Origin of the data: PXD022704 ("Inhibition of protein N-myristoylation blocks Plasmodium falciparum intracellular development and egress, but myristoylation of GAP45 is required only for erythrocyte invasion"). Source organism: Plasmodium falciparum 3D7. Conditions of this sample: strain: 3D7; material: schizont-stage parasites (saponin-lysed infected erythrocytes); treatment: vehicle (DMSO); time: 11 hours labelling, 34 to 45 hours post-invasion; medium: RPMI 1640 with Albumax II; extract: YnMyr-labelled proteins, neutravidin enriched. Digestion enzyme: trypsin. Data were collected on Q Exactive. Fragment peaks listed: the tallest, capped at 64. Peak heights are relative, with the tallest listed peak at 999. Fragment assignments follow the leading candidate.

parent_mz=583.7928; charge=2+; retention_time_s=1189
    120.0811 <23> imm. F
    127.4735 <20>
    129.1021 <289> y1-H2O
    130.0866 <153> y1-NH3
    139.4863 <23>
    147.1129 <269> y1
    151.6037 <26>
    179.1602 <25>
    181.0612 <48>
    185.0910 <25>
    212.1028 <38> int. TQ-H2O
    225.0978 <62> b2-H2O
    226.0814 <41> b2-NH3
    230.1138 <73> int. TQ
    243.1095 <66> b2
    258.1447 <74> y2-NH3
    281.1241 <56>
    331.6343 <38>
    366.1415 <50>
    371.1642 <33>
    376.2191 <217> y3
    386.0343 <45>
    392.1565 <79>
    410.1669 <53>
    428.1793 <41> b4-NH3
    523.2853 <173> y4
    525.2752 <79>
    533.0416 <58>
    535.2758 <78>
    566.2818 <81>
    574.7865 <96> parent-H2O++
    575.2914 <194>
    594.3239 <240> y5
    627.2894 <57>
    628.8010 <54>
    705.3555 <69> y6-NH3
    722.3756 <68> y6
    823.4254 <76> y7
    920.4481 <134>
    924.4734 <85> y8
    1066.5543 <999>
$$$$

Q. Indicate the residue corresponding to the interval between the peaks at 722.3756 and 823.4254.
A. The spacing comes out at 101.0498. That corresponds to threonine (T), residue mass 101.0477.

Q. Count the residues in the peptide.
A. The peptide is 10 residues long.

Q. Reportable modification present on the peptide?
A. Modifications to report: none.

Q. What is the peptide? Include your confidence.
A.
1. QNTTQAFTQK - firm, 99%

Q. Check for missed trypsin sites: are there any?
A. No site was missed.

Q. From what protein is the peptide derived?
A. Eukaryotic translation initiation factor 3 subunit D (PF3D7_1007900, Q8IJW4), residues 105 to 114.

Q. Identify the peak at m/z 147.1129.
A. m/z 147.1129 is due to y1, that is, the last residue (K), charge 1+.

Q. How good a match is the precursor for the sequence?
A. Compared with the calculated m/z (583.7937), the error amounts to -1.5 ppm.